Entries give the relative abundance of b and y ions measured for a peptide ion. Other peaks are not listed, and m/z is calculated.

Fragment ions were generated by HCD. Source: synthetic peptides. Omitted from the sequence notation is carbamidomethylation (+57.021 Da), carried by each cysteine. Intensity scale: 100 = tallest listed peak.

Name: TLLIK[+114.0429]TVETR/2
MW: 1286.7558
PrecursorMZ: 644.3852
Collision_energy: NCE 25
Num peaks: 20
175.119 4 y1
215.139 39 b2
276.167 17 y2
328.223 44 b3
405.209 14 y3
424.235 8 y6^2
441.307 11 b4
480.777 32 y7^2
504.278 11 y4
537.319 100 y8^2
593.861 6 y9^2
605.325 43 y5
683.445 14 b5
784.493 4 b6
847.463 62 y6
883.561 4 b7
960.547 38 y7
1012.604 5 b8
1073.631 33 y8
1113.651 2 b9

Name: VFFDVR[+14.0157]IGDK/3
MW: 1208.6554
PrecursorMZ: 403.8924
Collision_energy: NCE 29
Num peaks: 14
147.113 20 y1
247.144 12 b2
262.140 5 y2
319.161 7 y3
351.219 72 y6^2
408.732 19 y7^2
432.245 7 y4
482.267 100 y8^2
532.282 5 b9^2
555.801 54 y9^2
602.362 9 y5
701.430 32 y6
816.457 60 y7
963.526 16 y8

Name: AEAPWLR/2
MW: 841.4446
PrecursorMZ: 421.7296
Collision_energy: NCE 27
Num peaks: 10
175.119 7 y1
201.087 83 b2
272.124 12 b3
286.171 68 y4^2
288.203 5 y2
321.690 15 y5^2
474.282 16 y3
571.335 100 y4
642.372 90 y5
771.415 7 y6

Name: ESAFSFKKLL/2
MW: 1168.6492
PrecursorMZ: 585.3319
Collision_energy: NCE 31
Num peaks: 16
132.102 20 y1
217.082 32 b2
245.186 44 y2
288.119 42 b3
368.242 13 y6^2
373.281 56 y3
441.776 31 y7^2
477.295 49 y8^2
501.376 23 y4
519.785 36 b9^2
520.811 25 y9^2
648.444 36 y5
735.476 100 y6
882.545 54 y7
925.478 51 b8
953.582 22 y8

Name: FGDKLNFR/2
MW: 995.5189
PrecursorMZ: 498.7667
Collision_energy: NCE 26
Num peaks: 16
175.119 11 y1
205.097 15 b2
320.124 19 b3
322.187 9 y2
339.208 27 y5^2
396.722 39 y6^2
425.233 100 y7^2
436.230 47 y3
448.219 12 b4
549.314 88 y4
561.303 13 b5
675.346 5 b6
677.409 27 y5
792.436 24 y6
822.414 4 b7
849.458 26 y7

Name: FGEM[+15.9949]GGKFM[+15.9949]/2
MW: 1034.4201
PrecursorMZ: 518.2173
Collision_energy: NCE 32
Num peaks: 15
166.053 27 y1
205.097 44 b2
313.122 24 y2
334.140 26 b3
351.651 23 y6^2
416.172 4 y7^2
441.217 10 y3
444.683 3 y8^2
481.175 7 b4
498.238 18 y4
555.260 100 y5
702.295 37 y6
723.313 8 b7
831.338 6 y7
888.359 24 y8